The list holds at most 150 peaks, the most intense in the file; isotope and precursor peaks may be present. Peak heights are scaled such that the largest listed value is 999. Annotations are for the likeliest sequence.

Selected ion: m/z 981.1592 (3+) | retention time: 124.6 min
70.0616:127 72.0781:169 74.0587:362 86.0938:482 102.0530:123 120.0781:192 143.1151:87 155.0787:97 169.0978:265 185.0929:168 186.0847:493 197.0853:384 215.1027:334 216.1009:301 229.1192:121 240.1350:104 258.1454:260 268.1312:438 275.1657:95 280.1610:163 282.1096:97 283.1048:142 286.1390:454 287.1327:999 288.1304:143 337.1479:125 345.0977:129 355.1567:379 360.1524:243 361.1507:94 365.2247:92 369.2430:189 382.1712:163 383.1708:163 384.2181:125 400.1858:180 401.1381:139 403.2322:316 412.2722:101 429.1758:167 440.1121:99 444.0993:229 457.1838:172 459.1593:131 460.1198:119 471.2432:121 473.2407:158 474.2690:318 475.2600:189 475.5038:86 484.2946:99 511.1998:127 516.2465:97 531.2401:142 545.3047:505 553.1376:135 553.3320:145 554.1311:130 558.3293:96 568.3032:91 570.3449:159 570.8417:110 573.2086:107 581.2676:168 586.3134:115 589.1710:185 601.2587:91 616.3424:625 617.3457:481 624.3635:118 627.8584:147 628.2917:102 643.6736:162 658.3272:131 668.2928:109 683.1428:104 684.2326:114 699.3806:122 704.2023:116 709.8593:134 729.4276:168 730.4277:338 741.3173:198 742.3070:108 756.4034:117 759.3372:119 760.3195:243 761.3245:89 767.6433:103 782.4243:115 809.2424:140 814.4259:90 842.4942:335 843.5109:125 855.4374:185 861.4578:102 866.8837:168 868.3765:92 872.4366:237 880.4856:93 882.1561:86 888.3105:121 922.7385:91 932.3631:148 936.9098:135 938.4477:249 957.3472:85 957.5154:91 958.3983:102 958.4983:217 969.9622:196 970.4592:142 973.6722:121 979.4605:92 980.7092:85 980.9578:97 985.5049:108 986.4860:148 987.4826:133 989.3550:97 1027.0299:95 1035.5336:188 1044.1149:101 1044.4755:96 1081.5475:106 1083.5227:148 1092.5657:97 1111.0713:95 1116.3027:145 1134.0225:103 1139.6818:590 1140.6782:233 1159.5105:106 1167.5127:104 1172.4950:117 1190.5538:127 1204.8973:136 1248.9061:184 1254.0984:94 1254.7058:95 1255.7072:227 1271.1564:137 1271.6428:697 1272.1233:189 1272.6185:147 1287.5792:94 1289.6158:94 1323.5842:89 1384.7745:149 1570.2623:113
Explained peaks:
ion	m/z
b3	287.1327
y6	616.3424
y11	1139.6818
y5	545.3047
y6+i	617.3457
y1^2	74.0587
y4	474.2690
y3	403.2322
b2	216.1009
y2-NH3	258.1454
b7	760.3195
y11+i	1140.6782
a9	958.4983
y18-NH3^2	969.9622
F immonium	120.0781
y7	729.4276
b4-H2O	383.1708
y11^2	570.3449
internal PFDL	473.2407
b9	986.4860
y12^2	627.8584
y18-NH3^2+i	970.4592
y23^2	1271.1564
b9+i	987.4826
y11^2+i	570.8417
b7-H2O	742.3070
y12	1254.7058
b7+i	761.3245
Likeliest peptide: [Carbamyl]-ATANPFDLLLDDDNEDPSLLIAAAQQK [85%]
Modifications: carbamylation on the N-terminus | Chemical formula: C127H201N33O47 | Mass error: +7.0 ppm | Backbone bonds with an ion: 13 of 26

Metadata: The material is from Morus alba. The sample: material: suspension culture cells; extract: total protein, phenol extraction, tryptic digest. Enzyme: trypsin. For these measurements the instrument was 6550 iFunnel Q-TOF LC/MS and fragmentation was done by CID.